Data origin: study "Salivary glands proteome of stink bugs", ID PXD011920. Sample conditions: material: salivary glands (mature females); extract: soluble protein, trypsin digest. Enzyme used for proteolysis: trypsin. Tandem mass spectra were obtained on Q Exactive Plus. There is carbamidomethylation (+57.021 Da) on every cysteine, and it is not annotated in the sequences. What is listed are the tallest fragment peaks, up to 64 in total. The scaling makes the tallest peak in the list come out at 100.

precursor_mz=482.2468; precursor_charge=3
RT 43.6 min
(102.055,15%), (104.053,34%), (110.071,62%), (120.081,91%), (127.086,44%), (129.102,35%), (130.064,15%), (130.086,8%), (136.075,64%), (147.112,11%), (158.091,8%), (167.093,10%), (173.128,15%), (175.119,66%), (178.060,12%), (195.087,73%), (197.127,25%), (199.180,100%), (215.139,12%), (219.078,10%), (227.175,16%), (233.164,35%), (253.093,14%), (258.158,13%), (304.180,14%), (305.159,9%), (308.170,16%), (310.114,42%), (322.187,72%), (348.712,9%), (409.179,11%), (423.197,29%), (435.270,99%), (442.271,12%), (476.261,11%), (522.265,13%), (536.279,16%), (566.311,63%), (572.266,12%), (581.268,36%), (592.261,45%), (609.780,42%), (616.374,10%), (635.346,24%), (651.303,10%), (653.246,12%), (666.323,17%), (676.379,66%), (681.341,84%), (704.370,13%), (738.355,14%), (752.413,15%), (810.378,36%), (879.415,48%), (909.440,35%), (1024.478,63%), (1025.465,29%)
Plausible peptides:
1) LLGHDVEDMLFR, 99%
Modifications: none; Elemental formula: C64H101N17O19S; Calculated mass: 1443.7180 Da; Matched intensity: 69%; Cleavages seen: 11 of 11; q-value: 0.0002; Measured neutral mass: 1443.719 Da; Order not fixed by the main ion series: none
Identified fragments: 175.119 -> y1+, 322.187 -> y2+, 435.270 -> y3+, 566.311 -> y4+, 681.341 -> y5+, 810.378 -> y6+, 909.440 -> y7+, 1024.478 -> y8+, 581.268 -> y9++, 609.780 -> y10++, 666.323 -> y11++, 227.175 -> b2+, 536.279 -> b5+, 635.346 -> b6+, 879.415 -> b8+, 158.091 -> y1-NH3+, 305.159 -> y2-NH3+, 572.266 -> y9-H2O++, 199.180 -> a2+, 167.093 -> internal-GH-CO, 195.087 -> internal-GH, 253.093 -> internal-HD, 308.170 -> internal-LGH, 310.114 -> internal-GHD, 409.179 -> internal-GHDV, 423.197 -> internal-LGHD, 102.055 -> immonium E, 104.053 -> immonium M, 110.071 -> immonium H, 120.081 -> immonium F